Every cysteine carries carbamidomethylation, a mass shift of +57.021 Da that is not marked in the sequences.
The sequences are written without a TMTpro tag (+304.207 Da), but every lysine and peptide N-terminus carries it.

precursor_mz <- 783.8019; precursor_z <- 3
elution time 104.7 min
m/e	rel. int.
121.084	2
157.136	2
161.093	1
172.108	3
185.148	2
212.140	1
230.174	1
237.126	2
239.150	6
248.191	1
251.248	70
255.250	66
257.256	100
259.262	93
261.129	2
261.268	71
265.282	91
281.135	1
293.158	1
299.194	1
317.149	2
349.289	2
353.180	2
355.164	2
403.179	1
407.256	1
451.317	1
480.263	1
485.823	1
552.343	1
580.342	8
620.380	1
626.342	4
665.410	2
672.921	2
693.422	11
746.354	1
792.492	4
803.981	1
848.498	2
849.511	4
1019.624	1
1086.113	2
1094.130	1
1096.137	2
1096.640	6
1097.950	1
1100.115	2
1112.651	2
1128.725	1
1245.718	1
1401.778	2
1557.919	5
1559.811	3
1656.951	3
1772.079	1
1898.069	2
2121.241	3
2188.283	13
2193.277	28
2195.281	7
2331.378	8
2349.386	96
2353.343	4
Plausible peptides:
  GFALVGVGSEASSKK | 0.90
Molecular formula: C87[13C]21H180N20[15N]6O30; Mass error: -2.0 ppm; Explained intensity: 18%; Backbone bonds with an ion: 7 of 14; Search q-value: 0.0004; Residues the ladder does not order: G1-A3, V7-E10, A11-S12, S13-K14
Peak labels: 451.317 is y1, 485.823 is y3 2+, 552.343 is a3, 580.342 is b3, 620.380 is y6-H2O 2+, 693.422 is b4, 792.492 is b5, 849.511 is b6, 1128.725 is y5, 1557.919 is y10, 1656.951 is y11, 2349.386 is precursor

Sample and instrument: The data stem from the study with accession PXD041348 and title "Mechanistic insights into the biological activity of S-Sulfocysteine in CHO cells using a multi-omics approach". The sample was taken from Cricetulus griseus. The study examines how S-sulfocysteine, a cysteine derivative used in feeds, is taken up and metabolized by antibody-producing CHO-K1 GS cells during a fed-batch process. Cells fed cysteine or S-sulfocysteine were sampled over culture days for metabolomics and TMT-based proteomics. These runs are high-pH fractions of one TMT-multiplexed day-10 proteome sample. Sample details: run type: fraction series; strain: CHO-K1 GS; material: cells; extract: tryptic peptides, high pH reversed-phase fraction; fraction: fraction 4. Protease for the digest: trypsin. Instrument for these spectra: timsTOF Pro.